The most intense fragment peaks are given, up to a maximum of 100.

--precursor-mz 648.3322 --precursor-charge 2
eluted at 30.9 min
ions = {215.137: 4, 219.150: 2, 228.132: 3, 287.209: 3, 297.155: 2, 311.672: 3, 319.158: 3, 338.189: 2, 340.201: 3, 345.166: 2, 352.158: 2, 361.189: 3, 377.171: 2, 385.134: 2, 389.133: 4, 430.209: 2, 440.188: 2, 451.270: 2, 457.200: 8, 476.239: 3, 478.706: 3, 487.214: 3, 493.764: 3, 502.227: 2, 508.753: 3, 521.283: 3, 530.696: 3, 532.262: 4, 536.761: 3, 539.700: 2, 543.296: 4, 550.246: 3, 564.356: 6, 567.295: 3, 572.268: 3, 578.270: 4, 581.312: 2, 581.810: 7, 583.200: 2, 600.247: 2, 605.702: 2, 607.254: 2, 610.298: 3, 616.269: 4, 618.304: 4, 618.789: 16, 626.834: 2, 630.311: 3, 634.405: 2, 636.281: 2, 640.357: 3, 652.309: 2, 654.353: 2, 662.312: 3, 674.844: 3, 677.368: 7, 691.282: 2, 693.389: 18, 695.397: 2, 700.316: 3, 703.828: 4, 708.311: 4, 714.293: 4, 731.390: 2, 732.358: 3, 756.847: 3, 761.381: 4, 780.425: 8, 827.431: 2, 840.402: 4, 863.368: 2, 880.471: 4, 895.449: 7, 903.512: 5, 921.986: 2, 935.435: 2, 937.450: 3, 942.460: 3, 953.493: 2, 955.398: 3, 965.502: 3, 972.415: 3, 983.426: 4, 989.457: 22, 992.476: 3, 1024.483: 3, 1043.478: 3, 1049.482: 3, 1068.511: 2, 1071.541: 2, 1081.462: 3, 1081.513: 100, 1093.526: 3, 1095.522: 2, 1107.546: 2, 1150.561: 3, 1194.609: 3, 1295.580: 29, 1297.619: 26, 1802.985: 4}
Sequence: TIGEDSELIYR 0.99
Mods: none
Mass error: +7.2 ppm
Matched intensity: 32%
Cleavages seen: 9 of 10
Marked peaks:
| m/z | ion |
|---|---|
| 1081.513 | y9 |
| 693.389 | y5 |
| 780.425 | y6 |
| 895.449 | y7 |
| 564.356 | y4 |
| 389.133 | internal GEDS |
| 532.262 | y9-H2O++ |
| 215.137 | b2 |
| 714.293 | b7-H2O |
| 1024.483 | y8 |
| 1194.609 | y10 |
| 338.189 | y2 |
| 451.270 | y3 |

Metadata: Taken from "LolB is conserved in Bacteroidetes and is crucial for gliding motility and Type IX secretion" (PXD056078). The sample analysed here came from Flavobacterium johnsoniae. Peptides were generated by digestion with trypsin. Instrument of acquisition: timsTOF Pro.